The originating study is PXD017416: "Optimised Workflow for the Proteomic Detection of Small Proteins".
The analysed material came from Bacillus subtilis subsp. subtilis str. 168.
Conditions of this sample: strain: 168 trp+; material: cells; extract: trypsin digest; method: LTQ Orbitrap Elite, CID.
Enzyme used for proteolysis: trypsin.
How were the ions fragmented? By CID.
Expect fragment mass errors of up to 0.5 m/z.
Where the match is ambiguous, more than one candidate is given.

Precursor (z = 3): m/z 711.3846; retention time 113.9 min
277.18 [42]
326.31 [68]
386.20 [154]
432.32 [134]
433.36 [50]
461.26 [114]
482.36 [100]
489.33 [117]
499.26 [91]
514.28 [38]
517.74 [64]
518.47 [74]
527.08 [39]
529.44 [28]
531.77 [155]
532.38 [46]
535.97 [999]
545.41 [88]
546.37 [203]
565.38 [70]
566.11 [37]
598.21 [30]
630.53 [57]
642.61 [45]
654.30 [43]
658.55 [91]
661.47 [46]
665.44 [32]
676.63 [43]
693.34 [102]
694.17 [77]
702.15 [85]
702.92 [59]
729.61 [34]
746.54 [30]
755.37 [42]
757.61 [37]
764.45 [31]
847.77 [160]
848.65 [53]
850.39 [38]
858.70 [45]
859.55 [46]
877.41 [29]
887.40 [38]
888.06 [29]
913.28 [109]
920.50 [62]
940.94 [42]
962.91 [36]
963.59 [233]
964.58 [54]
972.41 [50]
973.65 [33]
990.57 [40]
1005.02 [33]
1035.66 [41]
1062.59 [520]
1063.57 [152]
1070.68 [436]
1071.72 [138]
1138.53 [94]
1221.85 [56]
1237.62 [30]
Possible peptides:
1. (cam)-SYIDKGELVPDEVTIGIVK 0.55
2. SYIDKGE(cam)LVPDEVTIGIVK 0.10
3. SYIDK(cam)GELVPDEVTIGIVK 0.05
4. another sequence or form 0.30
Observed mass: 2131.132 Da
Fragment ions (best match): b8²⁺ 482.36 | y5 529.44 | b9²⁺ 531.77 | y10²⁺ 535.97 | y6 630.53 | b12-H2O²⁺ or a6 693.34 | b12²⁺ 702.15 | y7 729.61 | y16-H2O²⁺ 847.77 | b7 850.39 | y8 858.70 | y17²⁺ 913.28 | b8 963.59 | b8 13C 964.58 | b9 1062.59 | b9 13C 1063.57 | y10 1070.68 | y10 13C 1071.72